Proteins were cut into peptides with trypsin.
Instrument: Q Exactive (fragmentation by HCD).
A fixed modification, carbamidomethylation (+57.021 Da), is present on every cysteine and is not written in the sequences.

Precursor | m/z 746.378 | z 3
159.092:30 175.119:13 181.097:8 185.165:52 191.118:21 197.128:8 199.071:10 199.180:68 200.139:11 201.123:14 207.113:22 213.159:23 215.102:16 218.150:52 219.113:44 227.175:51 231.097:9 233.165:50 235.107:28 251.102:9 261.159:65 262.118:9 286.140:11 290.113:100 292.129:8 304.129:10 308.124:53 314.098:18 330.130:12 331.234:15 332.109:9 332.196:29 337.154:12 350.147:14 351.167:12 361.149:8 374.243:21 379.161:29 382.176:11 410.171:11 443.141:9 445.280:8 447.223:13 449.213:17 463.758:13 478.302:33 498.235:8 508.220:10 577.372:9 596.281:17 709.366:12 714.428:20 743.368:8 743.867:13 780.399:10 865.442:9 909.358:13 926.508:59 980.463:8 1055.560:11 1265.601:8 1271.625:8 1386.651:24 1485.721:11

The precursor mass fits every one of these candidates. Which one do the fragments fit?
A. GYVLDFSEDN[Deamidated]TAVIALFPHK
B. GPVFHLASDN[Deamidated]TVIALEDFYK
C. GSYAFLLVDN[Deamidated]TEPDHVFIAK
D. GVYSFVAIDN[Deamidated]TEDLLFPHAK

C, i.e. GSYAFLLVDN[Deamidated]TEPDHVFIAK.

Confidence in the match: 0.95
Peak identities: y2-H2O 200.139 | y2-NH3 201.123 | y2 218.150 | b3-H2O 290.113 | b3 308.124 | internal DN[Deamidated]T-H2O 314.098 | internal VDN[Deamidated] 330.130 | y3 331.234 | internal DN[Deamidated]T 332.109 | internal AFL 332.196 | internal PDH 350.147 | a4 351.167 | b4-H2O 361.149 | internal FLL 374.243 | b4 379.161 | internal YAF 382.176 | internal AFLL 445.280 | internal PDHV 449.213 | y8++ 463.758 | y4 478.302 | b5-H2O 508.220 | y5 577.372 | internal PDHVF 596.281 | internal PDHVFI 709.366 | y6 714.428 | y13++ 743.368 | y13++ M+1 743.867 | y8 926.508 | y9 1055.560 | y11 1271.625 | y12 1386.651 | y13 1485.721